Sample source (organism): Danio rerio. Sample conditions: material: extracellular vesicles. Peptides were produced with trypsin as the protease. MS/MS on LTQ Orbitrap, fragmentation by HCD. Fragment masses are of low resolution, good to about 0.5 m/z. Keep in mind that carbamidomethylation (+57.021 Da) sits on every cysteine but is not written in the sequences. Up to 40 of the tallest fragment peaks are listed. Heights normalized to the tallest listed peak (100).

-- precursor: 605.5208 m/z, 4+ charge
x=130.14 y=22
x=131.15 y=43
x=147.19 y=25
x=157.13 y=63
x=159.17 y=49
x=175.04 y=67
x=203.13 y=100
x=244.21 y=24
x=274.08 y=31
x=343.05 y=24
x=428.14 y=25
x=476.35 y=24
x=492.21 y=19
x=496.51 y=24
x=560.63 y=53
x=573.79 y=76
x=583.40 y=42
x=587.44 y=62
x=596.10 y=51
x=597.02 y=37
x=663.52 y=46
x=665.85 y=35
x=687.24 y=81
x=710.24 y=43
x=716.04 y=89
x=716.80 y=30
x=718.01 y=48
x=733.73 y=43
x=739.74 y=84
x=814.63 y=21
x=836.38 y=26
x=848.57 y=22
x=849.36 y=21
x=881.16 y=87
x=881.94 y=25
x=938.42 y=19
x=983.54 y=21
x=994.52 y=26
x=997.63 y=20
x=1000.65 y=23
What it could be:
  SDASANLDEHTASHM(ox)CSLSLTR	0.90
Chemical formula: C95H155N31O39S2; Calculated mass: 2418.0540 Da; Matched intensity: 48%; Order not shown by the fragments: S1-D2, N6-L7, D8-H14, C16-L18, S19-R22
Interpreted peaks: b2 203.13 | y19+++ 716.04 | y15++ 881.16 | y20+++ 739.74 | y18+++ 687.24 | y1 or a2 175.04 | y1-H2O 157.13 | y17+++ 663.52 | b3 274.08 | y7 836.38 | y17++ 994.52 | b4-H2O 343.05 | y4 476.35 | y14-H2O++ 814.63 | y8 983.54 | y8++ 492.21